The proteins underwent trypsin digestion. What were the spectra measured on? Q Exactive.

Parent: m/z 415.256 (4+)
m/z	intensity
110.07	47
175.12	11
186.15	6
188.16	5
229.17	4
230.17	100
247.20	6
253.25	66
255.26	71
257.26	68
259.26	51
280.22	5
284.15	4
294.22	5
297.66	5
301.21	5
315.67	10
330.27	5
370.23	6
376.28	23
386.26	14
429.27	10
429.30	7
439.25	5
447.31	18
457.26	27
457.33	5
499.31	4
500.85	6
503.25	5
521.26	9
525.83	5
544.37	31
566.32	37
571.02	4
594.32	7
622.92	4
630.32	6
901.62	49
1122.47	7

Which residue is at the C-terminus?
Lysine, symbol K.

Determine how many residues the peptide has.
Number of residues: 9.

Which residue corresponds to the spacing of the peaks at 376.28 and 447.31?
Observed difference: 71.03. Matching residue: alanine (A). Residue mass: 71.04.

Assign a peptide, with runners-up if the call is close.
#1 [TMT6plex]-M[Oxidation]GSHVK[TMT6plex]PAK[TMT6plex], probability 99%

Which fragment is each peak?
110.07 -> Imm-H, 230.17 -> cleaved tag, 370.23 -> b2-CH4SO+, 376.28 -> y1+, 429.30 -> y2-H2O+, 447.31 -> y2+, 457.26 -> b3-CH4SO+, 500.85 -> y5++, 503.25 -> b3-H2O+, 521.26 -> b3+, 544.37 -> y3+, 594.32 -> b4-CH4SO+, 901.62 -> y4+

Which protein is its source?
VOC domain-containing protein (KIW84_075951, A0A9D4VV01, Pisum sativum), residues 132 to 140.

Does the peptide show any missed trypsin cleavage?
None were missed.